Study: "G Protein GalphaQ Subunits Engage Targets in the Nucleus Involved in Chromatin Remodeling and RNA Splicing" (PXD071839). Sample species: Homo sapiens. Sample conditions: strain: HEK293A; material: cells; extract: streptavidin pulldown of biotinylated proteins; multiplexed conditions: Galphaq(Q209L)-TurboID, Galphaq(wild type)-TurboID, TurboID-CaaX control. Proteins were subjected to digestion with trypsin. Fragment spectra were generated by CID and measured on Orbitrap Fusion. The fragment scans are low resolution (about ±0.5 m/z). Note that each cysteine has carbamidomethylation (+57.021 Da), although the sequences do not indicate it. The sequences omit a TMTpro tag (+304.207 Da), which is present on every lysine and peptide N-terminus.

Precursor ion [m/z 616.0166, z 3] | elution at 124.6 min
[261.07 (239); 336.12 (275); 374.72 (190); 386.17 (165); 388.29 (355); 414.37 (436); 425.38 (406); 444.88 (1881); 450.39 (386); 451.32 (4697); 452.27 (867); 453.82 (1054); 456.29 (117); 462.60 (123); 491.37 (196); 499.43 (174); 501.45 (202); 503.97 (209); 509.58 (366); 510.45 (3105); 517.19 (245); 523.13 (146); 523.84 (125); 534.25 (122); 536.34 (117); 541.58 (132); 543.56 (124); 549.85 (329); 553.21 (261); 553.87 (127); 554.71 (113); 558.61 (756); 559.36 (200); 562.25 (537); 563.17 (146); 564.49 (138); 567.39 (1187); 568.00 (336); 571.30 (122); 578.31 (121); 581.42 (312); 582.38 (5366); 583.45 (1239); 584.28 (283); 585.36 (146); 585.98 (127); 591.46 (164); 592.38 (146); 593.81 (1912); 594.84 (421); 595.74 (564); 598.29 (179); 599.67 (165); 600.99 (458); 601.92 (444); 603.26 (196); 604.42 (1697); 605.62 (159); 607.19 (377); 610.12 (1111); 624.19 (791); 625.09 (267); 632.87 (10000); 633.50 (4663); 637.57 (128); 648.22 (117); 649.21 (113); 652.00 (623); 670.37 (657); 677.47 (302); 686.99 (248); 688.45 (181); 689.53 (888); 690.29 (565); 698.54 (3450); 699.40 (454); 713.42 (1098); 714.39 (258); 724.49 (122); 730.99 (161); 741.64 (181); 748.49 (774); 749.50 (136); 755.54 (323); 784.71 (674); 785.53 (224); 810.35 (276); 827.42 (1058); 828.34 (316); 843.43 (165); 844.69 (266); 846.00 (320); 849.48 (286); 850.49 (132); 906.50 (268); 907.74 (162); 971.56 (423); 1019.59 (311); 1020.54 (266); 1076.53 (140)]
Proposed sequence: SVSVATGLNMMK
Probability: 0.99
PTMs: only the fixed ones; Formula: C67[13C]14H142N16[15N]4O23S2; Monoisotopic mass: 1845.0349 Da; Precursor error: -3.8 ppm; Explained intensity: 60%; Cleavages seen: 8 of 11; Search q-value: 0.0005; Order taken from the database: S1-V4
Annotation: 425.38 b6++; 444.88 b7-H2O++; 451.32 y1; 452.27 y1 13C; 453.82 b7++; 510.45 b8++; 549.85 y7++; 567.39 b9++; 582.38 y2; 583.45 y2 13C; 610.12 p-H2O+++; 632.87 b10++; 677.47 b4; 689.53 b11-H2O++; 698.54 b11++; 713.42 y3; 714.39 y3 13C; 748.49 b5; 749.50 b5 13C; 827.42 y4; 828.34 y4 13C; 849.48 b6; 850.49 b6 13C; 906.50 b7; 1019.59 b8